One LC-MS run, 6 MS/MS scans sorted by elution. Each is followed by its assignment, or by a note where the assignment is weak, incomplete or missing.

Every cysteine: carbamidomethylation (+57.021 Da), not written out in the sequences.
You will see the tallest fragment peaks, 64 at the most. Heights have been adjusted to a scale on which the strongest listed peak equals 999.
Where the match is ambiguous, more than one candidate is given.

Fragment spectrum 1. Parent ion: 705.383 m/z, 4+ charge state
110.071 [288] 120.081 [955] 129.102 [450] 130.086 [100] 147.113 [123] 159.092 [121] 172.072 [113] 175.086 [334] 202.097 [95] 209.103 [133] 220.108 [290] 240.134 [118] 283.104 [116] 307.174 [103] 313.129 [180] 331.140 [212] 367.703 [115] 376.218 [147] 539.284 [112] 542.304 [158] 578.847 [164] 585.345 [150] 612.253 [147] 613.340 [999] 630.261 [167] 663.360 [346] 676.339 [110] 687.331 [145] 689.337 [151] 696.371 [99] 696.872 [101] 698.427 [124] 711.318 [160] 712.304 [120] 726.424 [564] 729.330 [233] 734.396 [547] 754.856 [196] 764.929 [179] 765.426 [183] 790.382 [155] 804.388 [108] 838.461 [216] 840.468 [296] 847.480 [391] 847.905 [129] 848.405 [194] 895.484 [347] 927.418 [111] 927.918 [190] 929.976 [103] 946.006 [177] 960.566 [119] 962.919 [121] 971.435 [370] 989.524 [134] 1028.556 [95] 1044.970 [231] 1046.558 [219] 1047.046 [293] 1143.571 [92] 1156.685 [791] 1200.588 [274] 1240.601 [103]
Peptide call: VRTANALNSTNFDEKPVIIASCLRK picked at isotope +1
How sure: 99%
Matched peaks:
* 147.113 = y1
* 663.360 = y5
* 734.396 = y6
* 367.703 = y6(2+)
* 847.480 = y7
* 960.566 = y8
* 1156.685 = y10
* 578.847 = y10(2+)
* 764.929 = y13(2+)
* 838.461 = y14(2+)
* 895.484 = y15(2+)
* 946.006 = y16(2+)
* 989.524 = y17(2+)
* 542.304 = b5
* 613.340 = b6
* 307.174 = b6(2+)
* 726.424 = b7
* 840.468 = b8
* 1028.556 = b10
* 129.102 = y1-H2O
* 130.086 = y1-NH3
* 120.081 = b2-NH3(2+)
* 585.345 = a6
* 698.427 = a7
* 765.426 = y13(2+) 13C

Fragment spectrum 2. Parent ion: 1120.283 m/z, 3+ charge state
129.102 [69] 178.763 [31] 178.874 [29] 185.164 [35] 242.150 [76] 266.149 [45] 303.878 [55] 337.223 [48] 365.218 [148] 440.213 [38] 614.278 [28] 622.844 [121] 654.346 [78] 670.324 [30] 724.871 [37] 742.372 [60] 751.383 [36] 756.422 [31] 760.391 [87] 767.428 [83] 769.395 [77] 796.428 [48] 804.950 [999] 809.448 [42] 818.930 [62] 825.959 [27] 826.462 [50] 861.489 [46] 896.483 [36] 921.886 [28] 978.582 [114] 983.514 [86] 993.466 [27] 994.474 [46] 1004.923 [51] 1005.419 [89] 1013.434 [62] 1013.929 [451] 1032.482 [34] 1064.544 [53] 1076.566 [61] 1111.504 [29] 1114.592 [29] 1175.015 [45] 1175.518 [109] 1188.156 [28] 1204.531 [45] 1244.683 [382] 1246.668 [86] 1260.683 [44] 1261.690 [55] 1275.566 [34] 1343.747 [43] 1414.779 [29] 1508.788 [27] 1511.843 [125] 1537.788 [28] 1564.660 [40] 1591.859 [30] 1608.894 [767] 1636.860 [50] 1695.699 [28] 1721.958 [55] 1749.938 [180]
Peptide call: IQKPNEVSSPPTTSAVIPPAVPQAQHLVAQPR picked at isotope +1
How sure: 90%
Matched peaks:
* 1244.683 = y11
* 622.844 = y11(2+)
* 1343.747 = y12
* 1414.779 = y13
* 1511.843 = y14
* 756.422 = y14(2+)
* 1608.894 = y15
* 804.950 = y15(2+)
* 1721.958 = y16
* 861.489 = y16(2+)
* 1188.156 = y23(2+)
* 242.150 = b2
* 809.448 = b7
* 896.483 = b8
* 983.514 = b9
* 1537.788 = b15
* 769.395 = b15(2+)
* 1636.860 = b16
* 818.930 = b16(2+)
* 1749.938 = b17
* 1591.859 = y15-NH3
* 796.428 = y15-NH3(2+)
* 724.871 = b14-H2O(2+)
* 760.391 = b15-H2O(2+)
* 266.149 = int(PPA)
* 365.218 = int(PPAV)
* 440.213 = int(PNEV)
* 614.278 = int(PNEVSS)

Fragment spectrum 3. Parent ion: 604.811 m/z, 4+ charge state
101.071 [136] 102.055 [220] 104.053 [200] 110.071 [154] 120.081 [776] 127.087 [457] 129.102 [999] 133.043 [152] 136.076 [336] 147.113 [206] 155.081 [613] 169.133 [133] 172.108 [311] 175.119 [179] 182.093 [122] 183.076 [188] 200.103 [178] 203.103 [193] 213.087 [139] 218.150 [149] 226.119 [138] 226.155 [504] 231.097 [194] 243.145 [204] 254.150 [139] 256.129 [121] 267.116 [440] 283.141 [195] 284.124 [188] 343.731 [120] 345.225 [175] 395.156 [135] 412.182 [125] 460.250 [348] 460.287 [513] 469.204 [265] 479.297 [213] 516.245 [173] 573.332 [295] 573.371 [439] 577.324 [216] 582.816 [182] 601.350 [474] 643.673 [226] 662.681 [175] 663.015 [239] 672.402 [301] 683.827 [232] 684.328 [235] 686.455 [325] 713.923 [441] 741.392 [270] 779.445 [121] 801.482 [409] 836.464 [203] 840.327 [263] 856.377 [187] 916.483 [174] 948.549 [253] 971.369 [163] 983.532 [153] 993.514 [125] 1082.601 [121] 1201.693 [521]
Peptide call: QATEGPCNMPKPGVFDLINKAK picked at isotope +1
How sure: 99%
Matched peaks:
* 147.113 = y1
* 218.150 = y2
* 460.287 = y4
* 573.371 = y5
* 686.455 = y6
* 343.731 = y6(2+)
* 801.482 = y7
* 948.549 = y8
* 1201.693 = y11
* 601.350 = y11(2+)
* 713.923 = y13(2+)
* 779.445 = y14(2+)
* 836.464 = y15(2+)
* 916.483 = y16(2+)
* 643.673 = y17(3+)
* 993.514 = y18(2+)
* 662.681 = y18(3+)
* 200.103 = b2
* 129.102 = y1-H2O
* 182.093 = b2-H2O
* 183.076 = b2-NH3
* 283.141 = b3-H2O
* 284.124 = b3-NH3
* 412.182 = b4-H2O
* 469.204 = b5-H2O
* 840.327 = b8-H2O
* 971.369 = b9-H2O
* 856.377 = b16-H2O(2+)
* 101.071 = a1
* 172.108 = a2
* 127.087 = int(GP-CO)
* 155.081 = int(GP)
* 203.103 = int(TE-CO)
* 213.087 = int(TE-H2O)
* 226.155 = int(PK)
* 231.097 = int(TE)
* 243.145 = int(NK)
* 254.150 = int(PGV)
* 479.297 = int(PKPGV)
* 516.245 = int(PGVFD)
* 102.055 = Imm-E
* 104.053 = Imm-M
* 120.081 = Imm-F
* 133.043 = Imm-C(cam)
* 663.015 = y18(3+) 13C

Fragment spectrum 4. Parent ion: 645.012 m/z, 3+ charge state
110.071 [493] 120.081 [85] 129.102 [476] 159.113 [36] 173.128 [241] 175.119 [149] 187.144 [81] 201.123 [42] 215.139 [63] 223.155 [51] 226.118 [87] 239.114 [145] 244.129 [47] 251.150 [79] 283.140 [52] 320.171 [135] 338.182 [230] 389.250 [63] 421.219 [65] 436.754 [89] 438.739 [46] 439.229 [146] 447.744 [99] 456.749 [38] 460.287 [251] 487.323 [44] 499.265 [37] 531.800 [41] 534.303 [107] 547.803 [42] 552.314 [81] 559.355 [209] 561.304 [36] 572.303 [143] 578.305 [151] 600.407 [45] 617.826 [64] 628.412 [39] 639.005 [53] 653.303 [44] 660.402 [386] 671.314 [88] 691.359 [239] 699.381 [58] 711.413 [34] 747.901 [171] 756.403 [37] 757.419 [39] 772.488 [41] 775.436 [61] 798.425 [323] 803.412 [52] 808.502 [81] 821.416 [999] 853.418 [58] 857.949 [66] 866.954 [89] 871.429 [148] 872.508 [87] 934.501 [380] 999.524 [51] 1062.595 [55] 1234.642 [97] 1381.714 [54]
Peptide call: no peptide assigned

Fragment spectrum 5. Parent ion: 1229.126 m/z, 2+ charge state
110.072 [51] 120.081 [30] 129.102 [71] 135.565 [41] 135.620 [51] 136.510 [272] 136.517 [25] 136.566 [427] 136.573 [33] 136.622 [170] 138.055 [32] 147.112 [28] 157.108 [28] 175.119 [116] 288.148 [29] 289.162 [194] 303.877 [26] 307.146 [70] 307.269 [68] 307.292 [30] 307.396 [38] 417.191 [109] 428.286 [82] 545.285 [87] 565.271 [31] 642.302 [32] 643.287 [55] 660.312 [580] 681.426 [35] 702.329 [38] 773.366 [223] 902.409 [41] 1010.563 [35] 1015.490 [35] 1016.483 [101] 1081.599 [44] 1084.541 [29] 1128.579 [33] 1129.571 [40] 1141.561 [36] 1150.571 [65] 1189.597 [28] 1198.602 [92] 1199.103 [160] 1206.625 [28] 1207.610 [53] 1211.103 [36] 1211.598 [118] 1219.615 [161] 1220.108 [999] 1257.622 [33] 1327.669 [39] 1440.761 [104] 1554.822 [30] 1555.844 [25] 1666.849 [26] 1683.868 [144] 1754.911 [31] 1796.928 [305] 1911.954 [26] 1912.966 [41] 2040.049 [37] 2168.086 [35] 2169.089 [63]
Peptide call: RMEKDLNELQALIEAHFENR picked at isotope +1
How sure: 99%
Matched peaks:
* 175.119 = y1
* 289.162 = y2
* 565.271 = y4
* 702.329 = y5
* 773.366 = y6
* 902.409 = y7
* 1015.490 = y8
* 1128.579 = y9
* 1327.669 = y11
* 1440.761 = y12
* 1796.928 = y15
* 1911.954 = y16
* 2040.049 = y17
* 2169.089 = y18
* 1150.571 = y19(2+)
* 288.148 = b2
* 417.191 = b3
* 545.285 = b4
* 660.312 = b5
* 1016.483 = b8
* 1129.571 = b9
* 1257.622 = b10
* 1554.822 = b13
* 1683.868 = b14
* 1754.911 = b15
* 2168.086 = b18
* 1084.541 = b18(2+)
* 1141.561 = b19(2+)
* 157.108 = y1-H2O
* 642.302 = b5-H2O
* 643.287 = b5-NH3
* 1666.849 = b14-NH3
* 1219.615 = prec-H2O(2+)
* 1220.108 = prec-NH3(2+)
* 110.072 = Imm-H
* 120.081 = Imm-F
* 1912.966 = y16 13C

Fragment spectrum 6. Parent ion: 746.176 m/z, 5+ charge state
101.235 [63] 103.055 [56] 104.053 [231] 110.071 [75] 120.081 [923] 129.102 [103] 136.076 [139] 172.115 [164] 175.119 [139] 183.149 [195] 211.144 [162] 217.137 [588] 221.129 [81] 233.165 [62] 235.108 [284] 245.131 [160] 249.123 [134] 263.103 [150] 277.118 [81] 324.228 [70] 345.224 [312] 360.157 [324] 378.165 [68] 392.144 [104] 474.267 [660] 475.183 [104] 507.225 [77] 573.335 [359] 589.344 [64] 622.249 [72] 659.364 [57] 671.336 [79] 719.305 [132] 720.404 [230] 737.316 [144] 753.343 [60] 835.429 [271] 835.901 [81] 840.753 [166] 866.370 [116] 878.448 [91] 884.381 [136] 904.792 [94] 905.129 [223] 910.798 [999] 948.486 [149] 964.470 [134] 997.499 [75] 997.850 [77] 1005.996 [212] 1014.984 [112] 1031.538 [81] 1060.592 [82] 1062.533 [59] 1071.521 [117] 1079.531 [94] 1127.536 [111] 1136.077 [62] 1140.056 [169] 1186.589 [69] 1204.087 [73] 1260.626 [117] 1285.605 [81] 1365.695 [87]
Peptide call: MLDFETFLPILQHISRN(+0.98)KEQGTYEDFVEGLR
How sure: 50%
Also possible: MLDFETFLPILQHISR(+0.98)NKEQGTYEDFVEGLR, probability 35%; MLDFETFLPILQHISRNKEQ(+0.98)GTYEDFVEGLR, probability 10%
Too few site-determining ions to place the modification firmly.
Matched peaks for the leading candidate:
* 175.119 = y1
* 345.224 = y3
* 474.267 = y4
* 573.335 = y5
* 720.404 = y6
* 835.429 = y7
* 964.470 = y8
* 1127.536 = y9
* 1285.605 = y11
* 835.901 = y14(2+)
* 1014.984 = y17(2+)
* 1071.521 = y18(2+)
* 1140.056 = y19(2+)
* 1204.087 = y20(2+)
* 1260.626 = y21(2+)
* 840.753 = y21(3+)
* 878.448 = y22(3+)
* 1365.695 = y23(2+)
* 910.798 = y23(3+)
* 948.486 = y24(3+)
* 245.131 = b2
* 360.157 = b3
* 507.225 = b4
* 737.316 = b6
* 884.381 = b7
* 719.305 = b6-H2O
* 866.370 = b7-H2O
* 217.137 = a2
* 183.149 = int(LP-CO)
* 211.144 = int(LP)
* 221.129 = int(TF-CO)
* 235.108 = int(DF-CO)
* 249.123 = int(TF)
* 263.103 = int(DF)
* 277.118 = int(FE)
* 324.228 = int(LPI)
* 378.165 = int(FET)
* 392.144 = int(DFE)
* 589.344 = int(PILQH)
* 104.053 = Imm-M
* 110.071 = Imm-H
* 120.081 = Imm-F
* 136.076 = Imm-Y

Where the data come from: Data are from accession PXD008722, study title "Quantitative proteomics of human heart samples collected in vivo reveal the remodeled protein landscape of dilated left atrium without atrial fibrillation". The analysed material came from Homo sapiens. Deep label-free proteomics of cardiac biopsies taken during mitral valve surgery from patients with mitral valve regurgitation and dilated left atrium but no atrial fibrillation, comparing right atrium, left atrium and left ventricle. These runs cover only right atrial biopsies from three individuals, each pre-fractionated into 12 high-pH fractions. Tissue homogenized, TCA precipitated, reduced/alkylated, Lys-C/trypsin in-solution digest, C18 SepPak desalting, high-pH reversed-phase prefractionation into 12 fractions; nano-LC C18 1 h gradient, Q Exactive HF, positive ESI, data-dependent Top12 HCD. The sample: material: right atrium biopsy; clinical group: mitral valve regurgitation; fraction: 5. Proteolytic enzyme: trypsin. The peptide ions were fragmented by HCD.